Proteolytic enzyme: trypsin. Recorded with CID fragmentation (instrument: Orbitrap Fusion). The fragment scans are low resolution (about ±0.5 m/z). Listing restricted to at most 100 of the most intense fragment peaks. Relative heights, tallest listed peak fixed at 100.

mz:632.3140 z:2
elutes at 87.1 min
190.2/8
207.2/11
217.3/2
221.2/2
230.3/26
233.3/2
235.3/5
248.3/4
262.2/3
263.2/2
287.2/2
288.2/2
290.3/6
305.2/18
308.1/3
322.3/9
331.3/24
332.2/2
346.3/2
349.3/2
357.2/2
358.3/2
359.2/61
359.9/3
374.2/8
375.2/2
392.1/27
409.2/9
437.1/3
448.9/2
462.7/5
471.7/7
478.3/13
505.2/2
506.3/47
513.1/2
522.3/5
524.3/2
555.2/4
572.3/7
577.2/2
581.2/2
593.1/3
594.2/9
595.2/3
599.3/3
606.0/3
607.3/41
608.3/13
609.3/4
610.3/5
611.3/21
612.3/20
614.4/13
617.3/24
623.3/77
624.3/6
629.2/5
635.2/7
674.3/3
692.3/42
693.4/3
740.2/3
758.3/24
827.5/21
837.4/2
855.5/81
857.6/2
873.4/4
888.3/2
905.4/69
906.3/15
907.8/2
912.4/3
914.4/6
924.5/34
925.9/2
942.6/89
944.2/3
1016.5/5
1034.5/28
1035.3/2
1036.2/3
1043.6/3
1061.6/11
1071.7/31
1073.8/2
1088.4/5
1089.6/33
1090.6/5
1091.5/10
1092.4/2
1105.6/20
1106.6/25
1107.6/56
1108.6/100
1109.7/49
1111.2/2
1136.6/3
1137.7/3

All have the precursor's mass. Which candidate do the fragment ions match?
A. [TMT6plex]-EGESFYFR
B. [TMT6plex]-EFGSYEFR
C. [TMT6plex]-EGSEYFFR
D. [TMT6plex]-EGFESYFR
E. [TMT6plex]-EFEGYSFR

E; [TMT6plex]-EFEGYSFR. Per candidate, the matched b and y ions number 6 for A, 9 for B, 5 for C, 7 for D and 13 for E.

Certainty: very strong, 99%
Fragment matches: 305.2 y2-NH3 | 322.3 y2 | 331.3 a1 | 359.2 b1 | 392.1 y3-NH3 | 409.2 y3 | 478.3 a2 | 506.3 b2 | 572.3 y4 | 607.3 a3 | 611.3 y5-H2O | 617.3 b3-H2O | 623.3 parent-H2O++ | 629.2 y5 | 635.2 b3 | 674.3 b4-H2O | 692.3 b4 | 693.4 b4 iso1 | 758.3 y6 | 827.5 a5 | 855.5 b5 | 905.4 y7 | 906.3 y7 iso1 | 914.4 a6 | 924.5 b6-H2O | 942.6 b6 | 1061.6 a7 | 1089.6 b7 | 1090.6 b7 iso1